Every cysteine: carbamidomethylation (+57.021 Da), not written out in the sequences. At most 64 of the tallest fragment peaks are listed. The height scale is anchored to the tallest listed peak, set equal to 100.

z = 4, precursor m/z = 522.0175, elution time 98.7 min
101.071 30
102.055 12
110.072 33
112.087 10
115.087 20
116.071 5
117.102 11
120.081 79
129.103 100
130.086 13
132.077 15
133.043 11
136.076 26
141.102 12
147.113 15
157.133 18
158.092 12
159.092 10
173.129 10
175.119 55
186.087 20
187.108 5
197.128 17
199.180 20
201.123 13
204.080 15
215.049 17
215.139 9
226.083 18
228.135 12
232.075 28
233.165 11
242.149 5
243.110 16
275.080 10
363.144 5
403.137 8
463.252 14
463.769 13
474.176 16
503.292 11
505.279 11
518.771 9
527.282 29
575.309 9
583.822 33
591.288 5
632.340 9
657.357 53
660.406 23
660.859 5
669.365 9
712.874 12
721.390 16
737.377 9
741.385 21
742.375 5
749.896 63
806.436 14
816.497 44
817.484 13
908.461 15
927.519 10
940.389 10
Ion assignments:
- immonium Q, 101.071
- immonium E, 102.055
- immonium H, 110.072
- immonium R-NH3, 112.087
- immonium F, 120.081
- immonium C(cam), 133.043
- y1-NH3, 158.092
- y1, 175.119
- internal-GQ, 186.087
- a2, 204.080
- internal-NL, 228.135
- b2, 232.075
- internal-QL, 242.149
- internal-NQ, 243.110
- internal-CN, 275.080
- internal-CNQ, 403.137
- y7(2+), 463.252
- b4, 474.176
- y4, 503.292
- y8-NH3(2+), 518.771
- y8(2+), 527.282
- y9-NH3(2+), 575.309
- y9(2+), 583.822
- y5, 632.340
- y10(2+), 657.357
- y11-NH3(2+), 712.874
- y11(2+), 721.390
- y12-NH3(2+), 741.385
- y12(2+), 749.896
- y13(2+), 806.436
- y7-NH3, 908.461
Sequence: ACNQLGQFLQHRETNLR (0.99)
PTMs: only the fixed ones; Mass error: +3.6 ppm; Share of listed intensity explained: 56%; Neutral mass: 2084.041 Da; Order taken from the database: A1-C2, N3-Q4, H11-R12, T14-L16

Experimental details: The sample comes from Homo sapiens. Experimental condition: material: peripheral blood mononuclear cells; treatment: inflammatory stimulation; extract: cytoplasmic protein fraction; method: Q Exactive, shotgun LC-MS/MS. For digestion, trypsin was used. Fragmentation was carried out by HCD.